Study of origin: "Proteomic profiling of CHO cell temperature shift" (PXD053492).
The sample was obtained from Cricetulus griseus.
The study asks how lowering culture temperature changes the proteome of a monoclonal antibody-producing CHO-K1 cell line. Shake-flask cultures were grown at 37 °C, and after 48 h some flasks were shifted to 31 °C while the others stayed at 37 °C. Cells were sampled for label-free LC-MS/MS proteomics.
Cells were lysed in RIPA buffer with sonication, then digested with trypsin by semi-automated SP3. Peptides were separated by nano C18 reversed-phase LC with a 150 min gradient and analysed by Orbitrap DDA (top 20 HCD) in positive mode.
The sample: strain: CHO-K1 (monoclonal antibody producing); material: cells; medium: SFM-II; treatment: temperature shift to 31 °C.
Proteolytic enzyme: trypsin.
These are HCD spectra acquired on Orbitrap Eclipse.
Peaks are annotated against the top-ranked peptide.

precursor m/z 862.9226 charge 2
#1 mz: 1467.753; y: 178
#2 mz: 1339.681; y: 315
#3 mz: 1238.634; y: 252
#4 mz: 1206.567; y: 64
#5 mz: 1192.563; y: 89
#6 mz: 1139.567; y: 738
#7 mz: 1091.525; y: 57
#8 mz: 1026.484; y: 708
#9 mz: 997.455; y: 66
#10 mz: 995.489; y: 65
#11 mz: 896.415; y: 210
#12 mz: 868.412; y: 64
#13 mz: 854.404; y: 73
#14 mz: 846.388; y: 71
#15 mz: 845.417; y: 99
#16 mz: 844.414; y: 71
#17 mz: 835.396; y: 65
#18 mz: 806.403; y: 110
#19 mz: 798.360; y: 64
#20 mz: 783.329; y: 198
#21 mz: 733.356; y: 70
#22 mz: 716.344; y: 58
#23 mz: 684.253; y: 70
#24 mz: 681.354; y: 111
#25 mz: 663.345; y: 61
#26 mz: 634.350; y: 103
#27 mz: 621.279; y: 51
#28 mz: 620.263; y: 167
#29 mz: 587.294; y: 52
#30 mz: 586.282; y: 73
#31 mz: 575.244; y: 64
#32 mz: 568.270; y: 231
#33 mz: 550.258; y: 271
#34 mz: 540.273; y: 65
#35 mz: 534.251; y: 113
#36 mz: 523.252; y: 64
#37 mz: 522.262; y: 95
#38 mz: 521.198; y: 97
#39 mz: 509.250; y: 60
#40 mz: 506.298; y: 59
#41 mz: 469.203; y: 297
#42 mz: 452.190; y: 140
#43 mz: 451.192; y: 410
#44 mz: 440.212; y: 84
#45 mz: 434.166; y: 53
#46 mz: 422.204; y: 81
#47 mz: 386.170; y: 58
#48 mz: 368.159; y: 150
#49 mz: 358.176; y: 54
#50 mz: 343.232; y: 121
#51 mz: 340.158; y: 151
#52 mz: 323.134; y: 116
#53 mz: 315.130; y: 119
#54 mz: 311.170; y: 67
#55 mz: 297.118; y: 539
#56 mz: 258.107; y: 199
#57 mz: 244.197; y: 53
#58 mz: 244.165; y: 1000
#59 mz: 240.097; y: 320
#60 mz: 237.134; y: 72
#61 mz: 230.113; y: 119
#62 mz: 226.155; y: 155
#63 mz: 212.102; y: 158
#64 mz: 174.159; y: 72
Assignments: 244.165 (y2) | 1139.567 (y10) | 1026.484 (y9) | 297.118 (b3-H2O) | 240.097 (b2-H2O) | 1339.681 (y12) | 469.203 (b5-H2O) | 1238.634 (y11) | 568.270 (b6-H2O) | 258.107 (b2) | 1467.753 (y14) | 226.155 (y2-H2O) | 368.159 (b4-H2O) | 343.232 (y3) | 315.130 (b3) | 230.113 (a2) | 681.354 (b7-H2O) | 806.403 (y7) | 634.350 (y5) | 586.282 (b6) | 854.404 (parent-NH3++) | 844.414 (b8-H2O) | 846.388 (y8-NH3) | 506.298 (y4) | 386.170 (b4)
Ranking:
  EQGATVLYGGDQYVPK | secure, 99%
Modifications: none; Elemental formula: C77H117N19O26; Calculated monoisotopic mass: 1723.8417 Da; Error: -6.4 ppm; Explained intensity: 61%; Backbone bonds with an ion: 11 of 15; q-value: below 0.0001; Observed mass: 1723.831 Da